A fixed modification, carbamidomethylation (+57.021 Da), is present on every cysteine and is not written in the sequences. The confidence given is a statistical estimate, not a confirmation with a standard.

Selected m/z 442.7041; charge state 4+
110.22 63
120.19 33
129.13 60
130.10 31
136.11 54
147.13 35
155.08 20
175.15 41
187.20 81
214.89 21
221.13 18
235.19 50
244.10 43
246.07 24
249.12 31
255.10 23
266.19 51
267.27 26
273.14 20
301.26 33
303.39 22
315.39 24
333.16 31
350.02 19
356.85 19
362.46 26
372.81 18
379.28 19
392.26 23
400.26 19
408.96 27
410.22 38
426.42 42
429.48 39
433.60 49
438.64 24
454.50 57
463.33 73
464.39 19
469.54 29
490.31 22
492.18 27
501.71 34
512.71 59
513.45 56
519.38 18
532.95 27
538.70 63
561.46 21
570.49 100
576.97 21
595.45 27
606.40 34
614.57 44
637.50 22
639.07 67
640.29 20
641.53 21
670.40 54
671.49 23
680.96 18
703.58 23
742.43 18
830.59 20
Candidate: HQPEHDSWRFDSAR - 0.99
Calculated mass: 1766.7873 Da; Mass error: -0.0 ppm; Matched intensity: 31%; Bond coverage: 9 of 13; Organism: Methylorubrum extorquens; Measured neutral mass: 1766.787 Da; Residues whose order the peaks leave open: H1-Q2, S7-R9, F10-D11
Fragment matches:
- imm(H), 110.22
- imm(F), 120.19
- y1, 175.15
- y2, 246.07
- b2, 266.19
- b5++, 315.39
- y3, 333.16
- b6++, 372.81
- y10+++, 426.42
- y7++ or y11+++, 469.54
- b4, 492.18
- y12+++, 501.71
- y8++, 512.71
- y9++, 570.49
- y5, 595.45
- y10++, 639.07
- y11++, 703.58

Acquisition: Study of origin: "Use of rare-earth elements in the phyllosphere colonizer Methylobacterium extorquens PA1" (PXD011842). This sample is of Methylorubrum extorquens PA1 origin. Sample conditions: strain: PA1; material: bacterial cells. Proteins were subjected to digestion with trypsin. Run on Orbitrap Fusion, fragmented with HCD. Fragment masses are of low resolution, good to about 0.5 m/z.